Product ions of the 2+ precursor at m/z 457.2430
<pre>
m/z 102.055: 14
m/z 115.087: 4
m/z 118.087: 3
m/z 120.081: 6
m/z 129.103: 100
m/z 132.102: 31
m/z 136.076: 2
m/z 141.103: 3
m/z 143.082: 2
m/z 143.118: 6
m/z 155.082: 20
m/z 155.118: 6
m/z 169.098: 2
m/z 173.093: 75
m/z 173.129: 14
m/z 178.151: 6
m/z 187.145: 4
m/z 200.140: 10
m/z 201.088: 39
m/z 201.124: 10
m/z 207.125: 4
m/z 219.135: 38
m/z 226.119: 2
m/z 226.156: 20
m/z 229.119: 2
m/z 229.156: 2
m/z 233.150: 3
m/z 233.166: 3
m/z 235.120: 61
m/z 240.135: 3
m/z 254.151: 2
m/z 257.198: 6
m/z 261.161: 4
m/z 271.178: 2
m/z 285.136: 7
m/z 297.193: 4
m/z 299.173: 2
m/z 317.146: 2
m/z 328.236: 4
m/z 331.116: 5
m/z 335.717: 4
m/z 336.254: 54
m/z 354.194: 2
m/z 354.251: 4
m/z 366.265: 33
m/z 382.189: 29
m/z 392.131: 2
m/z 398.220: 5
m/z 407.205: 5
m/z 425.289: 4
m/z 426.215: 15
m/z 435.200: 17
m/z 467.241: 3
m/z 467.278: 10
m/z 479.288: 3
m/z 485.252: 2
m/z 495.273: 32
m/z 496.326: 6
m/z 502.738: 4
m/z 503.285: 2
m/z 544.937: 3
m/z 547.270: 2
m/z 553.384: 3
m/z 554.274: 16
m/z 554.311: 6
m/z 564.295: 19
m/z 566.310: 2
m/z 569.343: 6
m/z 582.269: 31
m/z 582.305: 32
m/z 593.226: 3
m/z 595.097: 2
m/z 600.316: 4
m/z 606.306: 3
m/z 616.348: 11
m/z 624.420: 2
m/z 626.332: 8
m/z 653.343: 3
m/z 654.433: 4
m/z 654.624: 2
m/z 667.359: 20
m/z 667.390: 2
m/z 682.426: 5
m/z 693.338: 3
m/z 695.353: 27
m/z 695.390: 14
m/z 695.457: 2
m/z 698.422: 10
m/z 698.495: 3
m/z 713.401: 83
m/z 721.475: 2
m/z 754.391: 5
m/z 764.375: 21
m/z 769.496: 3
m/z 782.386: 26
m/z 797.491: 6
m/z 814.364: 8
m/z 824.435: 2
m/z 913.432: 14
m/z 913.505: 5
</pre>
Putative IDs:
1. AEPHFLSI | very strong
Elemental formula: C43H64N10O12 | Calculated mass: 912.4705 Da | Intensity explained: 50% | Cleavages seen: 6 of 7 | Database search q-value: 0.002 | Source protein: Protein diaphanous homolog 1 (DIAPH1, O60610) | Position in protein: 406-413 | Residues whose order the peaks leave open: A1-E2
Marked peaks: 102.055 -> imm(E); 120.081 -> imm(F); 132.102 -> y1; 173.093 -> a2; 201.088 -> b2; 201.124 -> y2-H2O; 219.135 -> y2; 382.189 -> internal-PHF; 398.220 -> internal-HFL; 407.205 -> a4; 435.200 -> b4; 479.288 -> y4; 485.252 -> internal-HFLS; 495.273 -> internal-PHFL; 554.274 -> a5; 582.269 -> b5; 582.305 -> internal-PHFLS; 616.348 -> y5; 667.359 -> a6; 695.353 -> b6; 695.390 -> y6-H2O; 713.401 -> y6; 754.391 -> a7; 764.375 -> b7-H2O; 782.386 -> b7; 824.435 -> y7-H2O

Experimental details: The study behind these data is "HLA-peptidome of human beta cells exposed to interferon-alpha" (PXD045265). The specimen is from Homo sapiens. Immunopeptidomics of the human ECN90 beta-cell line, resting or exposed to interferon-alpha, to see how the cytokine changes the HLA class I peptide repertoire. Only interferon-alpha-treated runs are present in this subset, with biological replicates split into odd and even HPLC fractions. Sample conditions: strain: ECN90 beta-cell line; material: pancreatic beta cells; treatment: interferon-alpha; fraction: odd HPLC fractions pool. No digest: the peptides were measured without adding a protease. Recorded on Q Exactive HF.